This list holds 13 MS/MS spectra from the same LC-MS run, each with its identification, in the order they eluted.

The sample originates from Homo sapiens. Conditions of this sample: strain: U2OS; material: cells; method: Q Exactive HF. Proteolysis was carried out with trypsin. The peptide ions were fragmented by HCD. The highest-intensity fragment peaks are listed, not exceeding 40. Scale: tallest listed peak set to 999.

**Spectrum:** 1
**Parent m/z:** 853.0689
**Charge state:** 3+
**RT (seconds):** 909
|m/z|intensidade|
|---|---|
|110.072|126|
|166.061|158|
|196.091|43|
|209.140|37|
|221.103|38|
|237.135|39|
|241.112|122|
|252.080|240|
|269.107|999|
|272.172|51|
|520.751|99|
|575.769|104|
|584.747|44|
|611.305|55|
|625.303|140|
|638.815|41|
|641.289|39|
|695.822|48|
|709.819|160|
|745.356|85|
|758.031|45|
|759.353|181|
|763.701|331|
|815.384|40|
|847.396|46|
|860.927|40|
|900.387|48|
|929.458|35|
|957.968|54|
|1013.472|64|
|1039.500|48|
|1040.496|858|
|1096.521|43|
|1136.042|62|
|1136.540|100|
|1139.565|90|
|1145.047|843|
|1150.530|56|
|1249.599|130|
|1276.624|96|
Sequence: MHPNYGHGHHIHVPQTMSSHPR
Match probability: 0.99
PTMs: none
Monoisotopic mass: 2556.1764 Da
Mass error: +3.3 ppm
Identified fragments:
- immonium H, 110.072
- HV-CO internal, 209.140
- HV internal, 237.135
- a2, 241.112
- b2, 269.107
- y2, 272.172
- y9++, 520.751
- b10++, 584.747
- y11++, 638.815
- b11++, 641.289
- b12++, 709.819
- b13++, 759.353
- y20+++, 763.701
- y7, 815.384
- precursor-NH3+++, 847.396
- y15++, 860.927
- y16++, 929.458
- y17++, 957.968
- y18++, 1039.500
- y9, 1040.496
- y19++, 1096.521
- y20-H2O++, 1136.042
- y20-NH3++, 1136.540
- y10, 1139.565
- y20++, 1145.047
- y11, 1276.624

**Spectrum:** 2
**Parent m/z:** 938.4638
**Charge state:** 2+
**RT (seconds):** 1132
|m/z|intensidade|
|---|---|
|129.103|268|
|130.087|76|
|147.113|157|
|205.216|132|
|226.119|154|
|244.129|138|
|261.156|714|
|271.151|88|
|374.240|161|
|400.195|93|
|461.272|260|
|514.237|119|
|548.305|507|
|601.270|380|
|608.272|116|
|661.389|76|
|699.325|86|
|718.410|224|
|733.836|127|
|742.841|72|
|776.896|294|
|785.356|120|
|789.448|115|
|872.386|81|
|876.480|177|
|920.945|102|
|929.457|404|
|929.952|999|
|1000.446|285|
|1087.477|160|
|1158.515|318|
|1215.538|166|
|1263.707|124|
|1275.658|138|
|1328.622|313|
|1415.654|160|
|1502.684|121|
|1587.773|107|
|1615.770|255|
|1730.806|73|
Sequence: NRENSPSSQSAGLSSINK
Match probability: 0.99
PTMs: none
Monoisotopic mass: 1874.9082 Da
Mass error: +2.6 ppm
Identified fragments:
- y1-H2O, 129.103
- y1-NH3, 130.087
- y1, 147.113
- y2-NH3, 244.129
- y2, 261.156
- b2, 271.151
- y3, 374.240
- b3, 400.195
- y4, 461.272
- b4, 514.237
- y5, 548.305
- b5, 601.270
- b12++, 608.272
- y6, 661.389
- b14-H2O++, 699.325
- y7, 718.410
- b15-H2O++, 742.841
- b7, 785.356
- y8, 789.448
- b8, 872.386
- y9, 876.480
- precursor-H2O++, 929.457
- precursor-NH3++, 929.952
- b9, 1000.446
- b10, 1087.477
- b11, 1158.515
- b12, 1215.538
- y13, 1275.658
- b13, 1328.622
- b14, 1415.654
- b15, 1502.684
- y16-H2O, 1587.773
- b16, 1615.770

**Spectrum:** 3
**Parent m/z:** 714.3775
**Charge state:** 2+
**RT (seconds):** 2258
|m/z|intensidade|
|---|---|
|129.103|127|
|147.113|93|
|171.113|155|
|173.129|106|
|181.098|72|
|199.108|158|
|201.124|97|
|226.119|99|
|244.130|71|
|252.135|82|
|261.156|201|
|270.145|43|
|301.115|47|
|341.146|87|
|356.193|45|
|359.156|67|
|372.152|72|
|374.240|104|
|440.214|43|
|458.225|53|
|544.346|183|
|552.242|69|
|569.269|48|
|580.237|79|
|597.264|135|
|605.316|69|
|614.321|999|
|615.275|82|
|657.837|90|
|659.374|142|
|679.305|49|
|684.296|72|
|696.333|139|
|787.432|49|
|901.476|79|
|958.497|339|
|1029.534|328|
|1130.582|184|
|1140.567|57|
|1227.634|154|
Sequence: ISPTAGNQN(deam)GLLNK
Match probability: 0.99
PTMs: deamidation on N9
Monoisotopic mass: 1426.7416 Da
Mass error: -0.8 ppm
Identified fragments:
- y1-H2O, 129.103
- y1, 147.113
- GL internal, 171.113
- a2, 173.129
- PT-H2O internal, 181.098
- PT internal, 199.108
- b2, 201.124
- y2-NH3, 244.130
- PTA-H2O internal, 252.135
- y2, 261.156
- PTA internal, 270.145
- QN(deam)G internal, 301.115
- y3, 374.240
- y5, 544.346
- PTAGNQ internal, 569.269
- y12-H2O++, 605.316
- y12++, 614.321
- y13++, 657.837
- y6, 659.374
- y7, 787.432
- y8, 901.476
- y9, 958.497
- y10, 1029.534
- y11, 1130.582
- y12, 1227.634

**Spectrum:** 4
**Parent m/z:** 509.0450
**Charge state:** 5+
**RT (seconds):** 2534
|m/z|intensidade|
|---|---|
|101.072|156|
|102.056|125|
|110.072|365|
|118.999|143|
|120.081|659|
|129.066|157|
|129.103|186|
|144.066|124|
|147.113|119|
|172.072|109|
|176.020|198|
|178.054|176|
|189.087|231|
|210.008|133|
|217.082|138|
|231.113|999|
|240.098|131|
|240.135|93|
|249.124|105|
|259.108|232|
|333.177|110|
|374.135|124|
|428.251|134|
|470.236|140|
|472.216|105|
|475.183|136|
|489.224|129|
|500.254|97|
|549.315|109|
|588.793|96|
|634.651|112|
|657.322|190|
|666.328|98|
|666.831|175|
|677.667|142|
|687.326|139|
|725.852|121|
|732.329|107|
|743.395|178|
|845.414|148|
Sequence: EFDTQEQLVHHINNDHIHGEK at M+1
Match probability: 0.85
PTMs: none
Monoisotopic mass: 2539.1840 Da
Identified fragments:
- immonium Q, 101.072
- a1, 102.056
- immonium H, 110.072
- immonium F, 120.081
- y1-H2O, 129.103
- y1, 147.113
- a2, 249.124
- b2-H2O, 259.108
- y3, 333.177
- b3-H2O, 374.135
- y4, 470.236
- b4-H2O, 475.183
- y10++, 588.793
- y11++, 657.322
- y12++, 725.852

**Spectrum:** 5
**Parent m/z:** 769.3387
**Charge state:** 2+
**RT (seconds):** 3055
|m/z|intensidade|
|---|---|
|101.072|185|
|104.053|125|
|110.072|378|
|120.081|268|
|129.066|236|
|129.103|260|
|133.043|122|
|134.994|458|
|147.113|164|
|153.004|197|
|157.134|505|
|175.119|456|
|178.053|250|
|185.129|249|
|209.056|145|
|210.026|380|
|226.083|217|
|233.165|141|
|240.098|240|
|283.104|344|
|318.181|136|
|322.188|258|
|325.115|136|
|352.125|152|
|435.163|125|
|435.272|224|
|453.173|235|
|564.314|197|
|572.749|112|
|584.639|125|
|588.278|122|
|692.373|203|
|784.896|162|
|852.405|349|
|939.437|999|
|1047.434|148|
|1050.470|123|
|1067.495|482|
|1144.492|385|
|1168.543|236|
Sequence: (pyro)-QNGSTQSC(cam)QELFR
Match probability: 0.99
PTMs: cyclisation to pyroglutamate on the N-terminus and carbamidomethylation on C8
Monoisotopic mass: 1536.6627 Da
Mass error: +0.1 ppm
Identified fragments:
- immonium Q, 101.072
- immonium F, 120.081
- immonium C(cam), 133.043
- y1, 175.119
- b2-NH3, 209.056
- b2, 226.083
- b3, 283.104
- y2, 322.188
- b4-H2O, 352.125
- y3, 435.272
- b5-H2O, 453.173
- y4, 564.314
- y5, 692.373
- y6, 852.405
- y7, 939.437
- y8-NH3, 1050.470
- y8, 1067.495
- y9, 1168.543

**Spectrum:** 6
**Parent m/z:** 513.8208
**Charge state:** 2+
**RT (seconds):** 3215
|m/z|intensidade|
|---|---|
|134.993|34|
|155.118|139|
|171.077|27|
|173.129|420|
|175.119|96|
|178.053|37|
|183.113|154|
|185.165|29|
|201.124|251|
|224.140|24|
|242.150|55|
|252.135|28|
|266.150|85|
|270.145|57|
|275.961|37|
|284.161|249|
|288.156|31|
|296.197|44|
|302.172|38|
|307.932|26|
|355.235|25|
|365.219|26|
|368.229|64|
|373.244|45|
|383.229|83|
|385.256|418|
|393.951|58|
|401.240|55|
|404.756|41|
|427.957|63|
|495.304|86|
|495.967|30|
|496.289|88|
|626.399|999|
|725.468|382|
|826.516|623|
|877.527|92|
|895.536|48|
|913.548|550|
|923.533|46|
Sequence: ISTVIQPLR
Match probability: 0.99
PTMs: none
Monoisotopic mass: 1025.6233 Da
Mass error: +3.6 ppm
Identified fragments:
- a2, 173.129
- y1, 175.119
- b2-H2O, 183.113
- b2, 201.124
- IQ internal, 242.150
- STV-H2O internal, 270.145
- b3-H2O, 284.161
- STV internal, 288.156
- b3, 302.172
- y3-NH3, 368.229
- a4, 373.244
- b4-H2O, 383.229
- y3, 385.256
- b4, 401.240
- y7-H2O++, 404.756
- y4-H2O, 495.304
- y4-NH3, 496.289
- y5, 626.399
- y6, 725.468
- y7, 826.516
- y8-H2O, 895.536
- y8, 913.548

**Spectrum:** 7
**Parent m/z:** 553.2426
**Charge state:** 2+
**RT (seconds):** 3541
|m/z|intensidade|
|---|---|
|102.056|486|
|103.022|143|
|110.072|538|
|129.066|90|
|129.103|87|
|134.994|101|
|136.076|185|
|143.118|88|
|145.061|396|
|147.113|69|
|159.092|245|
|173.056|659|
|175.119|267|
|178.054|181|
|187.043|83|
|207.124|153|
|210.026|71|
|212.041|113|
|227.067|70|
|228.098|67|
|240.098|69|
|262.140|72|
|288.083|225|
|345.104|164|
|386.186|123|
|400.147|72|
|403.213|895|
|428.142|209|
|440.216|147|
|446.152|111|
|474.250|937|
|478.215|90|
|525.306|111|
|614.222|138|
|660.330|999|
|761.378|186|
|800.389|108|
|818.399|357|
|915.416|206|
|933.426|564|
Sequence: (carb)-EDGTWAPMR
Match probability: 0.99
PTMs: carbamylation on the N-terminus
Monoisotopic mass: 1104.4658 Da
Mass error: +4.3 ppm
Identified fragments:
- immonium E, 102.056
- a1, 145.061
- immonium W, 159.092
- b1, 173.056
- y1, 175.119
- b2, 288.083
- b3, 345.104
- y3-NH3, 386.186
- y3, 403.213
- b4-H2O, 428.142
- b4, 446.152
- y4, 474.250
- b5-H2O, 614.222
- y5, 660.330
- y6, 761.378
- y7-H2O, 800.389
- y7, 818.399
- y8-H2O, 915.416
- y8, 933.426

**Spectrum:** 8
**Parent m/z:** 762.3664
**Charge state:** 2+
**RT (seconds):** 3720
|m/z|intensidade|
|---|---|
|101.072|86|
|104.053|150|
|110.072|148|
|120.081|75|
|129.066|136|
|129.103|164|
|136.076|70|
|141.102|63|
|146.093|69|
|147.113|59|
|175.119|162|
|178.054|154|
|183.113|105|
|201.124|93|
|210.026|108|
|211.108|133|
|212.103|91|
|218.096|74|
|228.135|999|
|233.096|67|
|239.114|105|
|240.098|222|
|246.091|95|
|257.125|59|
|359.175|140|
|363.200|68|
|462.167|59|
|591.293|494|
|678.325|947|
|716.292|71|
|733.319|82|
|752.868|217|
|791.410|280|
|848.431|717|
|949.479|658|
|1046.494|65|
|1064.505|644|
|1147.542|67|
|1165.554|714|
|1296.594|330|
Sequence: INMTDTGISPMSTR
Match probability: 0.99
PTMs: none
Monoisotopic mass: 1522.7120 Da
Mass error: +4.1 ppm
Identified fragments:
- immonium M, 104.053
- y1, 175.119
- IS-H2O internal, 183.113
- IS internal, 201.124
- b2-NH3, 211.108
- NM-CO internal, 218.096
- b2, 228.135
- MT internal, 233.096
- NM internal, 246.091
- b3, 359.175
- y3, 363.200
- NMTD internal, 462.167
- y5, 591.293
- y6, 678.325
- b7-NH3, 716.292
- b7, 733.319
- y7, 791.410
- y8, 848.431
- y9, 949.479
- y10-H2O, 1046.494
- y10, 1064.505
- y11-H2O, 1147.542
- y11, 1165.554
- y12, 1296.594

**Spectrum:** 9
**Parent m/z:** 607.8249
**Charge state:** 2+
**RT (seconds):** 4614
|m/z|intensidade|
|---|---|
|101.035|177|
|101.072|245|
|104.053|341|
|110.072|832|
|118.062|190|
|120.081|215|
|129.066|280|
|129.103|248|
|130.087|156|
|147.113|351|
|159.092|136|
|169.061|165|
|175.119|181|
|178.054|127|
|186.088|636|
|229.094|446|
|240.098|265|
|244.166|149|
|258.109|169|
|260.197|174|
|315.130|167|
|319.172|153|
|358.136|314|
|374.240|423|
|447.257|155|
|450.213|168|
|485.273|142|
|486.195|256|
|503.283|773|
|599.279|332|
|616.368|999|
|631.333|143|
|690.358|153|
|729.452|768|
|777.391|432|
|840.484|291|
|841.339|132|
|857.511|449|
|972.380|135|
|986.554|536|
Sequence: (carb)-GQEQLLENIK
Match probability: 0.99
PTMs: carbamylation on the N-terminus
Monoisotopic mass: 1213.6303 Da
Mass error: +4.1 ppm
Identified fragments:
- b1, 101.035
- immonium Q, 101.072
- y1-H2O, 129.103
- y1-NH3, 130.087
- y1, 147.113
- b2, 229.094
- QE-H2O internal, 240.098
- QE internal, 258.109
- y2, 260.197
- b3, 358.136
- y3, 374.240
- y4-H2O, 485.273
- b4, 486.195
- y4, 503.283
- b5, 599.279
- y5, 616.368
- y6, 729.452
- y7-NH3, 840.484
- y7, 857.511
- y8, 986.554

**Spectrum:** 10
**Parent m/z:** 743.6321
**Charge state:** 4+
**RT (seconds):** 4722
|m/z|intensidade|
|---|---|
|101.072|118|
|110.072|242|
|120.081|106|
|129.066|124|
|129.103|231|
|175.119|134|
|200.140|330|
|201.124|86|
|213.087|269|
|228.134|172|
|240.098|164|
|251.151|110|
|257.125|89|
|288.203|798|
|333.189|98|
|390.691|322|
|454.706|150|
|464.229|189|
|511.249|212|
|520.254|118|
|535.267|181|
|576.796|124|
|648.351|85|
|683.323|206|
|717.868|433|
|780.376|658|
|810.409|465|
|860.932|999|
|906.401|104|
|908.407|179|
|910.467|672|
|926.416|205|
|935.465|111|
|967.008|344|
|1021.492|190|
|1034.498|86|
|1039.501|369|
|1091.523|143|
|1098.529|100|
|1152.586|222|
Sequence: LGGHC(cam)LNSSLLVTGQPC(cam)GDRHPVLDLR
Match probability: 0.90
PTMs: carbamidomethylation on C5 and carbamidomethylation on C17
Monoisotopic mass: 2970.4916 Da
Mass error: +2.6 ppm
Identified fragments:
- immonium Q, 101.072
- immonium H, 110.072
- y1, 175.119
- a3, 200.140
- SL internal, 201.124
- b3, 228.134
- y2, 288.203
- b9-H2O++, 454.706
- b10-H2O++, 511.249
- b10++, 520.254
- b11++, 576.796
- y12++, 717.868
- y14++, 810.409
- y15++, 860.932
- b9-H2O, 908.407
- y16++, 910.467
- b9, 926.416
- y17++, 967.008
- b10-H2O, 1021.492
- b10, 1039.501
- b11, 1152.586

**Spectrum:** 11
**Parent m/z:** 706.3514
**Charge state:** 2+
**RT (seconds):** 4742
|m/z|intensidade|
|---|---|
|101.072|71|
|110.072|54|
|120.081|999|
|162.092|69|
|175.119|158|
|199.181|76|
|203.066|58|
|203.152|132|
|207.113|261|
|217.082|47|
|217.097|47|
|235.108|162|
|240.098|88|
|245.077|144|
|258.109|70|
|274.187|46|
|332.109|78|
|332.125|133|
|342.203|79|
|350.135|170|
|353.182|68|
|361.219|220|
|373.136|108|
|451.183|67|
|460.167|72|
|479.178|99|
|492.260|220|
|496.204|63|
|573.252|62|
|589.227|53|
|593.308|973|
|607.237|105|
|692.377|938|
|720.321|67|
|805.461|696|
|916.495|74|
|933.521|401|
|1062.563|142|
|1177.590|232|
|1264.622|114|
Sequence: FSDEQLVTMSVR
Match probability: 0.99
PTMs: none
Monoisotopic mass: 1410.6813 Da
Mass error: +4.9 ppm
Identified fragments:
- immonium Q, 101.072
- immonium F, 120.081
- y1, 175.119
- SD internal, 203.066
- a2, 207.113
- DE-CO internal, 217.082
- b2-H2O, 217.097
- b2, 235.108
- EQ-H2O internal, 240.098
- DE internal, 245.077
- EQ internal, 258.109
- y2, 274.187
- SDE internal, 332.109
- b3-H2O, 332.125
- b3, 350.135
- y3, 361.219
- DEQ internal, 373.136
- a4, 451.183
- SDEQ internal, 460.167
- b4, 479.178
- y4, 492.260
- b5-H2O, 589.227
- y5, 593.308
- b5, 607.237
- y6, 692.377
- b6, 720.321
- y7, 805.461
- y8-NH3, 916.495
- y8, 933.521
- y9, 1062.563
- y10, 1177.590
- y11, 1264.622

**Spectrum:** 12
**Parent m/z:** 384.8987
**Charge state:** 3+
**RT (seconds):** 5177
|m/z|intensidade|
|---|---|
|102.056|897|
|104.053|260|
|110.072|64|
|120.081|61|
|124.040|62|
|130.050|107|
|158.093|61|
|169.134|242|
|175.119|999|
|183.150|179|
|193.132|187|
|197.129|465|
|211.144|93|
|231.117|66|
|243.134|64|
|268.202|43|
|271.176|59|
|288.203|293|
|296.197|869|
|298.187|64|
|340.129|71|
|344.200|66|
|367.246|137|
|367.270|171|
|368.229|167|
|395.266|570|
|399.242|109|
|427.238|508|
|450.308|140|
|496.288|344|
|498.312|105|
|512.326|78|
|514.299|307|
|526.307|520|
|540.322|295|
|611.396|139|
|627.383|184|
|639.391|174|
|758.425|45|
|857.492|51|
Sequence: VPVVMLEPIR
Match probability: 0.98
PTMs: none
Monoisotopic mass: 1151.6737 Da
Mass error: +0.5 ppm
Identified fragments:
- immonium E, 102.056
- immonium M, 104.053
- y1-NH3, 158.093
- a2, 169.134
- y1, 175.119
- PI-CO internal, 183.150
- y3++, 193.132
- b2, 197.129
- PI internal, 211.144
- VM internal, 231.117
- LE internal, 243.134
- a3, 268.202
- y2-NH3, 271.176
- y2, 288.203
- b3, 296.197
- VML internal, 344.200
- y3-H2O, 367.246
- a4, 367.270
- y3-NH3, 368.229
- b4, 395.266
- PVVM internal, 427.238
- y4-H2O, 496.288
- a5, 498.312
- y4, 514.299
- b5, 526.307
- PVVML internal, 540.322
- a6, 611.396
- y5, 627.383
- b6, 639.391
- y6, 758.425
- y7, 857.492

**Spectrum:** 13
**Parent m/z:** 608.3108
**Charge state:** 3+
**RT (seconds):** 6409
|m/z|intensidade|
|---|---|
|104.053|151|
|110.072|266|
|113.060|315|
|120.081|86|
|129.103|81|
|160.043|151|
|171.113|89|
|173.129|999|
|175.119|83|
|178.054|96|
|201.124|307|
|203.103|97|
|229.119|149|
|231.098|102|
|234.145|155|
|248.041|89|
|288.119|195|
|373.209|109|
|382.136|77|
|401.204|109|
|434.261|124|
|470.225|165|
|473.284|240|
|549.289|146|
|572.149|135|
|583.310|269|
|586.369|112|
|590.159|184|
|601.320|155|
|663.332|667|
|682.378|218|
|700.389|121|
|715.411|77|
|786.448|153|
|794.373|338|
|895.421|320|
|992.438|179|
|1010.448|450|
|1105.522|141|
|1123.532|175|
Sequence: SLTEGLVLDTMNDSLSK
Match probability: 0.99
PTMs: none
Monoisotopic mass: 1821.9030 Da
Mass error: +4.2 ppm
Identified fragments:
- immonium M, 104.053
- y1-H2O, 129.103
- GL internal, 171.113
- a2, 173.129
- b2, 201.124
- TE-CO internal, 203.103
- LD internal, 229.119
- TE internal, 231.098
- y2, 234.145
- TEG internal, 288.119
- LTEG internal, 401.204
- y4, 434.261
- b5-H2O, 470.225
- y5, 549.289
- b6-H2O, 583.310
- b6, 601.320
- y6, 663.332
- b7-H2O, 682.378
- b7, 700.389
- y7, 794.373
- y8, 895.421
- y9-H2O, 992.438
- y9, 1010.448
- y10-H2O, 1105.522
- y10, 1123.532